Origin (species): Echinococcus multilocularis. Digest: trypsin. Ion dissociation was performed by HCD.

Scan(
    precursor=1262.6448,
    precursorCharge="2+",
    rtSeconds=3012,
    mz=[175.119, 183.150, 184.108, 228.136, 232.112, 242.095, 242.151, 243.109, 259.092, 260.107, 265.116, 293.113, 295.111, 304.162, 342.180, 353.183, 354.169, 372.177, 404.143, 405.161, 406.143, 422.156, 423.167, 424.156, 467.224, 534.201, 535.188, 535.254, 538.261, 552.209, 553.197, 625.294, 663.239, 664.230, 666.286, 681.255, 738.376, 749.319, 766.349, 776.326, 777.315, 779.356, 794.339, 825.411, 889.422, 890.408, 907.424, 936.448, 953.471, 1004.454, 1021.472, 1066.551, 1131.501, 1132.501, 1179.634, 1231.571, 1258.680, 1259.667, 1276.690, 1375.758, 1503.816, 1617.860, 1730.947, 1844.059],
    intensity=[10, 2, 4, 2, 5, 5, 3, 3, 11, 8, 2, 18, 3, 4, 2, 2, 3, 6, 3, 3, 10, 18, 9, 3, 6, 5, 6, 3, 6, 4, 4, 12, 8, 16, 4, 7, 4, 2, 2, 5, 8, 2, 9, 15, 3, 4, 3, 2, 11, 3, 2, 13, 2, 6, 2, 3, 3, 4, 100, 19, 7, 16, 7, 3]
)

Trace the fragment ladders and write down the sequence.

A neutral mass of 2523.275 Da follows from the precursor at m/z 1262.6448 with charge 2+.

y-ion series, C-terminus onward, starting at 19.018 (water plus a proton):
y1 175.119: +156.101 = R
y2 304.162: +129.043 = E
y3 467.224: +163.062 = Y
y4 538.261: +71.037 = A
y5 625.294: +87.033 = S
y6 738.376: +113.082 = L/I
y7 825.411: +87.035 = S
y8 953.471: +128.060 = Q
y9 1066.551: +113.080 = L/I
y10 1179.634: +113.083 = L/I
y11 1276.690: +97.056 = P
y12 1375.758: +99.068 = V
y13 1503.816: +128.058 = Q
y14 1617.860: +114.044 = N
y15 1730.947: +113.087 = L/I
Mass difference, last y ion to MH+: 793.34 = an unread stretch

Take a proton (1.007) as the start and read the b series from the N-terminus:
b2 260.107: +259.100 = a mass that would fit C(+57.02) + V, or M + Q
b3 423.167: +163.060 = Y
b4 552.209: +129.042 = E
b5 681.255: +129.046 = E
b6 794.339: +113.084 = L/I
b7 907.424: +113.085 = L/I
b8 1021.472: +114.048 = N

From these steps alone: [gap 259.100]YEELLNQVPLLQSLSAYER. I and L are not distinguished.

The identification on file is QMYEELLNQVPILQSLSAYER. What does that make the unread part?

259.100 = QM (calculated 259.099)
Calculated mass 2523.268 Da; observed 2523.275 Da.

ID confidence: 99%
Peaks accounted for:
175.119 → y1
228.136 → int. LN
232.112 → a2
242.095 → b2-H2O
242.151 → int. LQ
243.109 → int. NQ
259.092 → int. EE
260.107 → b2
265.116 → int. YE-CO
293.113 → int. YE
295.111 → int. MY
304.162 → y2
342.180 → int. NQV
354.169 → int. EEL-H2O
372.177 → int. EEL
404.143 → int. YEE-H2O
405.161 → b3-H2O
406.143 → b3-NH3
422.156 → int. YEE
423.167 → b3
424.156 → int. MYE
467.224 → y3
534.201 → b4-H2O
535.188 → b4-NH3
538.261 → y4
552.209 → b4
553.197 → int. MYEE
625.294 → y5
663.239 → b5-H2O
664.230 → b5-NH3
681.255 → b5
738.376 → y6
766.349 → a6
776.326 → b6-H2O
777.315 → b6-NH3
794.339 → b6
825.411 → y7
907.424 → b7
936.448 → y8-NH3
953.471 → y8
1021.472 → b8
1066.551 → y9
1132.501 → b9-NH3
1179.634 → y10
1231.571 → b10-NH3
1258.680 → y11-H2O
1259.667 → y11-NH3
1276.690 → y11
1375.758 → y12
1503.816 → y13
1617.860 → y14
1730.947 → y15